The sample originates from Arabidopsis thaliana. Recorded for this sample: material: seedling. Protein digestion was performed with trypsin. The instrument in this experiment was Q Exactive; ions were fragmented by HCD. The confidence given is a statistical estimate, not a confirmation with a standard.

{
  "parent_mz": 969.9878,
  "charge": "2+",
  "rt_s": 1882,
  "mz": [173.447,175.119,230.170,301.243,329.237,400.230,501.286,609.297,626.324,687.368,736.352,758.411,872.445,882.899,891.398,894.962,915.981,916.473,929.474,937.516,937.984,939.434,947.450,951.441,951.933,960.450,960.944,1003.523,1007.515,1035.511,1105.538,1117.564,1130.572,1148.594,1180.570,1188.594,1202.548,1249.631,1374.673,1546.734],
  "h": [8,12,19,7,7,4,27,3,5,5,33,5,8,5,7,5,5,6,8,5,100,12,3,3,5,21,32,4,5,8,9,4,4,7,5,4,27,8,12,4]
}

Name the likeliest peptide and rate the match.
- [+229.1629]-VGDWANYLTPEM[+15.9949]AAR: 90%

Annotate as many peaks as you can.
175.119,y1
329.237,b1
501.286,b3
687.368,b4
758.411,b5
872.445,b6
1035.511,b7
1148.594,b8
1249.631,b9
400.230,y4-CH4SO
626.324,y6-CH4SO
1003.523,y9-CH4SO
1117.564,y10-CH4SO
1188.594,y11-CH4SO
1374.673,y12-CH4SO
1546.734,y14-CH4SO
1130.572,b8-H2O
301.243,a1
1007.515,a7
937.984,prec-CH4SO^2
230.170,whole tag

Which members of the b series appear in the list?
b1, b3, b4, b5, b6, b7, b8 and b9.

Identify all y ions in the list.
y1.

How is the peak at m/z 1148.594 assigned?
m/z 1148.594 is assigned as b8, that is, the first 8 residues (VGDWANYL), charge 1+.

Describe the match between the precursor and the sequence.
The m/z calculates to 969.9827, so the error is +5.3 ppm.